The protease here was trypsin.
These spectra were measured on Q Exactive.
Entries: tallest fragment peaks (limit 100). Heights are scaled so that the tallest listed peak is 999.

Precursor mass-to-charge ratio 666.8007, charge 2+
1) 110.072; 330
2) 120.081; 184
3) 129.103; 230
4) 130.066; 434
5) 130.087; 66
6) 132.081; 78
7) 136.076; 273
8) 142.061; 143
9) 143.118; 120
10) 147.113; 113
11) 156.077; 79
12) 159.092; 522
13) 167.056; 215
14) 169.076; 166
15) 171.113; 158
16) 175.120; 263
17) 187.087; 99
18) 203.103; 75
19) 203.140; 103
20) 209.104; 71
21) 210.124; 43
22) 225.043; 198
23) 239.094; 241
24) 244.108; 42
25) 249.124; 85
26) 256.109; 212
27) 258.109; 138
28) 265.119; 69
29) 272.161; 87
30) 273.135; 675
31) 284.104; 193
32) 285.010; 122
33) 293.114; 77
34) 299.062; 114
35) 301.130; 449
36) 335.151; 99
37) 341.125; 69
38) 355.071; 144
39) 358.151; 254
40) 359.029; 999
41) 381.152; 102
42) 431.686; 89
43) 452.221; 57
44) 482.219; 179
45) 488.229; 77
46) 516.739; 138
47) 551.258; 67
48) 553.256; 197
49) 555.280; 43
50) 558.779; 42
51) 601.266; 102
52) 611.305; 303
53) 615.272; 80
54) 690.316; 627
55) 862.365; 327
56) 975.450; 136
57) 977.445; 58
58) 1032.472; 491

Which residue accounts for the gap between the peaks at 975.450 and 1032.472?
gap=57.022; residue=glycine (G); residue mass=57.021

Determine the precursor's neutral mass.
Take the m/z, subtract 1.00728, multiply what remains by 2, and you get 1331.587 Da.

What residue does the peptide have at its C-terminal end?
The residue is arginine (R).

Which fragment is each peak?
110.072 immonium H, 120.081 immonium F, 143.118 internal GL-CO, 159.092 immonium W, 171.113 internal GL, 175.120 y1, 209.104 internal HA, 244.108 internal WG, 273.135 a2, 284.104 b2-NH3, 301.130 b2, 335.151 y2, 341.125 b3-NH3, 358.151 b3, 381.152 internal GDHA, 431.686 y7++, 482.219 y3, 488.229 y8++, 516.739 y9++, 553.256 y4, 601.266 y10-NH3++, 690.316 y5, 862.365 y7, 975.450 y8, 1032.472 y9

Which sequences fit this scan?
1. NWGLGDHAFC[Carbamidomethyl]R, high